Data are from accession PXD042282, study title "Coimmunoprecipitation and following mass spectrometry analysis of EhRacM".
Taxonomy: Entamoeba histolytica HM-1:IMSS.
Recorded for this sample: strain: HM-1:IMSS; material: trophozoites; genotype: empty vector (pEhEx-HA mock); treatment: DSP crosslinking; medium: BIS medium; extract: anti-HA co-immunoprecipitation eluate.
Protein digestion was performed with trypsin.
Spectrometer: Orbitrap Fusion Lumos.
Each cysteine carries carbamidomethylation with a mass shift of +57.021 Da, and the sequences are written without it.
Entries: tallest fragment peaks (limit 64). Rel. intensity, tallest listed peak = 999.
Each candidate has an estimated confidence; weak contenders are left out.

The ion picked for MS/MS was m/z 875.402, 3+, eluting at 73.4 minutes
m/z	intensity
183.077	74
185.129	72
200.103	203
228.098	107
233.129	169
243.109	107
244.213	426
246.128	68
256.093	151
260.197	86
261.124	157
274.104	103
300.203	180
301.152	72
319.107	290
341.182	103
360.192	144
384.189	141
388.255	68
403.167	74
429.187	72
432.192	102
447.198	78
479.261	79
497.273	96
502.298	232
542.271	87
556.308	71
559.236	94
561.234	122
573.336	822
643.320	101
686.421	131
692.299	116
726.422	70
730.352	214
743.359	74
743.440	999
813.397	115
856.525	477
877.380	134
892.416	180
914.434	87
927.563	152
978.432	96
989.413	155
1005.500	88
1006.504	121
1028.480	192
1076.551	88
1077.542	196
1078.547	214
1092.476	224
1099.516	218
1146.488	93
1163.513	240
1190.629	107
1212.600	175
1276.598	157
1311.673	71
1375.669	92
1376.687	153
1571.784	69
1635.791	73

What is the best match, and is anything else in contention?
SACIEWNQPYVIANTM(ox)STGFYR, 0.99

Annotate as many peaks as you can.
319.11 [b3]; 1163.51 [y10]; 1092.48 [y9]; 1099.52 [y10-CH4SO]; 730.35 [y6]; 1028.48 [y9-CH4SO]; 1212.60 [y11-CH4SO]; 1276.60 [y11]; 989.41 [b8]; 360.19 [int PYV]; 877.38 [y7]; 561.23 [b5]; 432.19 [b4]; 643.32 [y5]; 978.43 [y8]; 1146.49 [y10-NH3]; 1375.67 [y12]; 914.43 [y8-CH4SO]; 542.27 [y4]; 403.17 [int CIE]; 1635.79 [y14]; 429.19 [int WNQ]; 1311.67 [y12-CH4SO]; 1571.78 [y14-CH4SO]

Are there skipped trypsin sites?
The peptide contains none.